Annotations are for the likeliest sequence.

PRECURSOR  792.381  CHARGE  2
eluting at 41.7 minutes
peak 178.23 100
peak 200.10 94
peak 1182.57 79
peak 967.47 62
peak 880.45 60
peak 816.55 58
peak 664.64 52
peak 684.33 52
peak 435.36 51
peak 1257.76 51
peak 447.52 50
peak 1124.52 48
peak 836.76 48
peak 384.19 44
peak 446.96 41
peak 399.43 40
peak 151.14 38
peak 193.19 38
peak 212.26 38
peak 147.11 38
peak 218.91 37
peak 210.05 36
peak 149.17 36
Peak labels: 200.10 b2; 1182.57 y10; 967.47 y8; 880.45 y7; 684.33 y12-NH3++; 384.19 b4-H2O; 147.11 y1
Suggested sequence: AQTTNTSINDDYIK (prob. 90%)
Calculated monoisotopic mass: 1582.7475 Da; From protein: Translocon component PTEX150 (PBANKA_1008500, A0A509AMM9); Residues: 820-833; Species: Plasmodium berghei; Observed mass: 1582.747 Da

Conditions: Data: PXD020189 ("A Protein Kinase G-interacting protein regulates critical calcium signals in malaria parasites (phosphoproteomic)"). Species sampled: Plasmodium berghei ANKA. Digested with trypsin. What were the spectra measured on? Orbitrap Fusion Lumos.